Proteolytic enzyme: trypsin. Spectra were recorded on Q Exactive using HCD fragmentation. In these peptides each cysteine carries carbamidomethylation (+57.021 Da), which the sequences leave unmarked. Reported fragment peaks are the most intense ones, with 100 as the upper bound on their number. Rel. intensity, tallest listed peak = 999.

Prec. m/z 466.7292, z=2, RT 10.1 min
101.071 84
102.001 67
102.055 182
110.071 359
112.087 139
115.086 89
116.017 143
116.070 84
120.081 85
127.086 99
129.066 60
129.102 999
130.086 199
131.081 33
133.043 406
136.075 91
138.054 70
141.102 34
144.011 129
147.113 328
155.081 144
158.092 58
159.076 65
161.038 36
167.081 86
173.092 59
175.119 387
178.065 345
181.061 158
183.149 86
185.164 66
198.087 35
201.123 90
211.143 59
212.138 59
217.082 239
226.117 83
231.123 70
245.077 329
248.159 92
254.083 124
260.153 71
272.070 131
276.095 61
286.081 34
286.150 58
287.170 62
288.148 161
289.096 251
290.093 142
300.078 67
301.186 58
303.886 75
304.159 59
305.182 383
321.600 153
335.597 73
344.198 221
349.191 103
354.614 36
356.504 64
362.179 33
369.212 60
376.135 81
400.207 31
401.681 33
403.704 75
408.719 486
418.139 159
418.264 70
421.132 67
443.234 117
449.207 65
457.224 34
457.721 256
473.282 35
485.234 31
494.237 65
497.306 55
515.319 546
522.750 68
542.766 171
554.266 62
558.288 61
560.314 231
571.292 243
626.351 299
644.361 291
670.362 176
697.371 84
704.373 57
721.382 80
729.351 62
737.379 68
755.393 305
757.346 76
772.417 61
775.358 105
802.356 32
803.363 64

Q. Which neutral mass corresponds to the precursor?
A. By the relation M = (m/z − 1.00728) × 2, M is 931.444 Da.

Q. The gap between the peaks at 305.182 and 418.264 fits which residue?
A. Subtraction gives 113.082, which matches the residue mass of leucine or isoleucine (L/I) (113.084).

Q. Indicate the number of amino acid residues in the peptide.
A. 8 residues.

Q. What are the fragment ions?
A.
y1 147.113
y2 248.159
y3 305.182
y4 418.264
y5 515.319
y6 644.361
y7 772.417
b2 289.096
b3 418.139
y1-18 129.102
y1-17 130.086
y3-18 287.170
y4-17(2+) 201.123
y5-18 497.306
y6-18 626.351
y7-17 755.393
b2-17 272.070
a1 133.043
parent-18(2+) 457.721
internal PIGT 369.212
imm Q 101.071

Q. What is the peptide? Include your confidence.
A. CQQ(+0.98)PIGTK
Assignment confidence: very strong

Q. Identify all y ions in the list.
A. y1, y2, y3, y4, y5, y6 and y7.